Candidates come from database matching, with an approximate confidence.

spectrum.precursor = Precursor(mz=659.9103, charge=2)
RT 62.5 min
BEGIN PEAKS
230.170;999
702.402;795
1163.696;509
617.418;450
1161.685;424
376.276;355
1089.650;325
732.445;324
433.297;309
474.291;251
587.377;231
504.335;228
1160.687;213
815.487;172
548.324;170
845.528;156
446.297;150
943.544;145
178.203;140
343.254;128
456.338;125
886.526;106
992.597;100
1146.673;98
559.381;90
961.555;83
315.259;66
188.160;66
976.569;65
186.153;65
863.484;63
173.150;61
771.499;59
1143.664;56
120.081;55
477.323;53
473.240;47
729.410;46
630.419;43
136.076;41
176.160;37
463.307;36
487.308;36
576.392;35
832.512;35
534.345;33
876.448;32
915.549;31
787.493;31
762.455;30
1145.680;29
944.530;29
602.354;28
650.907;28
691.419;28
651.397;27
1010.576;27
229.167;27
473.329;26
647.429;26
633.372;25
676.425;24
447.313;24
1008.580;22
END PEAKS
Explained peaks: y1 at 376.276, y2 at 504.335, y3 at 617.418, y4 at 732.445, y5 at 845.528, y6 at 992.597, b2 at 474.291, b3 at 587.377, b4 at 702.402, b5 at 815.487, b6 at 943.544, y2-17 at 487.308, a2 at 446.297, a3 at 559.381, a5 at 787.493, a6 at 915.549, precursor-18^2 at 650.907, precursor-17^2 at 651.397, Imm-F at 120.081, intact tag at 230.170
Candidates:
* (tmt)-PFLDIQK(tmt): 0.99
Calculated monoisotopic mass: 1317.8062 Da
Matched intensity: 54%
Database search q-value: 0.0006
Precursor neutral mass: 1317.806 Da
Order taken from the database: none

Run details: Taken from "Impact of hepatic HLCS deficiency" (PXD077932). Taxonomy: Mus musculus. Digestion enzyme: trypsin. Instrument = Orbitrap Fusion Lumos; fragmentation = HCD.